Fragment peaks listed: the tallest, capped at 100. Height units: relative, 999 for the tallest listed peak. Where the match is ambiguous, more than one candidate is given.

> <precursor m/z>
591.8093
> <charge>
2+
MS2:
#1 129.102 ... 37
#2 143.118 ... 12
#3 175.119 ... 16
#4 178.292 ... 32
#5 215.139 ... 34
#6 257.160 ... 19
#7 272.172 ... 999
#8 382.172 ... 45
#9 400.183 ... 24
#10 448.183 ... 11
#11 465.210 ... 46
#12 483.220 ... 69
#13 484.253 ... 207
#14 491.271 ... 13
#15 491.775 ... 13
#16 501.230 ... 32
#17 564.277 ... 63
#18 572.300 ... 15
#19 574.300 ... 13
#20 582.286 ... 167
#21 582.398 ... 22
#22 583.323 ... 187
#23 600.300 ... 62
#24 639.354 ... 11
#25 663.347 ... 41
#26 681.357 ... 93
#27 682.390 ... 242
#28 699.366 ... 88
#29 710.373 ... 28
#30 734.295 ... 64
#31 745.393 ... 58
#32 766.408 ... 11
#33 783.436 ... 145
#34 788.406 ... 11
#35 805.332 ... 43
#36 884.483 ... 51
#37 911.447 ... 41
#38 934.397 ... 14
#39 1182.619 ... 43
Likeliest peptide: SGGPTTVVPDPR (secure)
Monoisotopic mass: 1181.6041 Da
Precursor error: -0.0 ppm
Share of listed intensity explained: 82%
Bonds covered: 8 of 11
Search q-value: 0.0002
Protein: Dedicator of cytokinesis protein 8 (Dock8, Q8C147)
Location: 869-880
Precursor neutral mass: 1181.604 Da
Order not fixed by the main ion series: S1-G3, P9-D10
Matched peaks:
y1 175.12
y2 272.17
b5-H2O 382.17
b5 400.18
b6-H2O 483.22
y4 484.25
y9^2 491.27
y9^2+i 491.78
b6 501.23
a7 572.30
b7-H2O 582.29
y5 583.32
b7 600.30
b8-H2O 681.36
y6 682.39
b8 699.37
y7-NH3 766.41
y7 783.44
y8 884.48
b10 911.45
precursor 1182.62

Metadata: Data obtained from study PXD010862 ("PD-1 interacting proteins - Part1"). The sample material stems from Mus musculus. Sample conditions: material: CD4+ effector T cells; extract: Strep-Tactin affinity purification of PD-1 complexes. Protease: trypsin. Mass spectrometer used: Orbitrap Fusion Lumos. Fragments with a clear isotope pattern were recalculated as singly charged ions.